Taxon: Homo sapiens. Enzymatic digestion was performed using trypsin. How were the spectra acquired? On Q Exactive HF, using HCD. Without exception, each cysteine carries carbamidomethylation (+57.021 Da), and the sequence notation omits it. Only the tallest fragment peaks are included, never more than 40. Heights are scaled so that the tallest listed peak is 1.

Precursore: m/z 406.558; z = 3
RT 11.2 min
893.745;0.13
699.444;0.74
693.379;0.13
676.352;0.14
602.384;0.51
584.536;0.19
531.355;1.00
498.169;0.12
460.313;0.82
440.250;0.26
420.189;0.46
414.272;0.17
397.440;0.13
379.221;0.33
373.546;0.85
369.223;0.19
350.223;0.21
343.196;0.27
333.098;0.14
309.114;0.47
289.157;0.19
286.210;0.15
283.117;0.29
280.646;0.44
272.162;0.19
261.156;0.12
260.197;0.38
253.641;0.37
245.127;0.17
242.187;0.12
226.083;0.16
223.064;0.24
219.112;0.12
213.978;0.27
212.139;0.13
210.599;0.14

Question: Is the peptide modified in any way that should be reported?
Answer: Yes - oxidation on M3 and lactylation on K8.

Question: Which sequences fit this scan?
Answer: {"ENM[Oxidation]KPAAK[Lactyl]LK": 0.90}

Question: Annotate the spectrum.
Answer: 260.20 y2 +LK | 460.31 y3 +K[Lactyl] | 531.36 y4 +A | 602.38 y5 +A | 699.44 y6 +P | 350.22 y6^2 | 414.27 y7^2 +K | 242.19 y2-H2O | 226.08 b2-H2O | 343.20 int AAK[Lactyl] | 440.25 int PAAK[Lactyl]

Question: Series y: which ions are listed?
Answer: y2, y3, y4, y5, y6 and y7.

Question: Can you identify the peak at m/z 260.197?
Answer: The m/z 260.197 peak is y2, meaning the last 2 residues (LK), charge 1+.

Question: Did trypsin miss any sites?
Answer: Missed cleavages: none.